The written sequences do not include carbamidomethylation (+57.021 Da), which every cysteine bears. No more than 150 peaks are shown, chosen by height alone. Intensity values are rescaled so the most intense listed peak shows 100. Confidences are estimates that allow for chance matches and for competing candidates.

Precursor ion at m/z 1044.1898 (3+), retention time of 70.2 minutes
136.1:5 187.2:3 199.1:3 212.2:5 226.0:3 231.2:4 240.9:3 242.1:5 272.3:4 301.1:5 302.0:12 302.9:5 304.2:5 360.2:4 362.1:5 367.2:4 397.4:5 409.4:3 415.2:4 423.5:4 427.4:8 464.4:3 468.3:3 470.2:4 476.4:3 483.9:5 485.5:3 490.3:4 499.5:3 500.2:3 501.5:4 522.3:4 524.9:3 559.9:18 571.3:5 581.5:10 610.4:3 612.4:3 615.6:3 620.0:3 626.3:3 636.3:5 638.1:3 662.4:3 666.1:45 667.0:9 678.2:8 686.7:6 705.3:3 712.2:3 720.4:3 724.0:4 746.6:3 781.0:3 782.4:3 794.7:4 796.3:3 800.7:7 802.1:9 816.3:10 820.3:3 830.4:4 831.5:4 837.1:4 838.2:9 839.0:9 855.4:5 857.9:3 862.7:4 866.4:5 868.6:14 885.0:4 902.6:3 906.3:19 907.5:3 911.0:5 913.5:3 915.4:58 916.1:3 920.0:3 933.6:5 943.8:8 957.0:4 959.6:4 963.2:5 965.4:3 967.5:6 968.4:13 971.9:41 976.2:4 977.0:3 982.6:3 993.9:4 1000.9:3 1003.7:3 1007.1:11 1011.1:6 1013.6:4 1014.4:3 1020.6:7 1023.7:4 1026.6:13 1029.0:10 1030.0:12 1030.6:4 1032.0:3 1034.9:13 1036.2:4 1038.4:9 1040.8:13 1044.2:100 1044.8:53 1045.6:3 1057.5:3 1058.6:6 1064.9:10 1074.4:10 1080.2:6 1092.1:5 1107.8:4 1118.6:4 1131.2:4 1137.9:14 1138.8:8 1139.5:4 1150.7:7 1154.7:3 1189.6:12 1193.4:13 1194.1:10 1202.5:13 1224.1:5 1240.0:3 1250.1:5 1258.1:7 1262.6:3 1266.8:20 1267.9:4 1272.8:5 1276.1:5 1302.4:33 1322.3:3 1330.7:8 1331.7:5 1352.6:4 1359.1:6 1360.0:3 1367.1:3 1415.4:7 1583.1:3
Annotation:
302.0,b3
304.2,y2
559.9,y9^2
571.3,a6
666.1,y11^2
838.2,b8-18 or y14^2
866.4,y15^2
868.6,y23^3
906.3,y24^3
915.4,y16^2
967.5,y26^3
971.9,y17^2
1007.1,b19^2
1029.0,y18^2
1038.4,precursor-18^3
1064.9,y19^2
1074.4,b10
1118.6,y9
1137.9,y20^2
1150.7,b22^2
1189.6,b11
1202.5,y21^2
1266.8,y22^2
1276.1,b24-18^2
1302.4,y23^2 or b12
1330.7,y11
1331.7,y11+i
1359.1,y24^2
1415.4,y25^2
Proposed sequence: TEALLAEQFADIPGTKDPDSVTLREEER (prob. 99%)
PTMs: none | Formula: C134H216N36O50 | Precursor error: +0.3 ppm | Bonds covered: 16 of 27 | From protein: Photosynthetic reaction center H subunit (Mchl_5277, B7KVV4) | Protein positions: 209-236 | Protein's organism: Methylorubrum extorquens | Measured neutral mass: 3129.548 Da

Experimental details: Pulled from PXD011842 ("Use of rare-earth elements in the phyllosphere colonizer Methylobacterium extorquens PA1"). The analysed material came from Methylorubrum extorquens PA1. Sample details: strain: PA1; material: bacterial cells; setting: in planta (Arabidopsis thaliana phyllosphere). Proteolysis: trypsin. Recorded with HCD fragmentation (instrument: Orbitrap Fusion). MS2 resolution: low (0.5 m/z tolerance).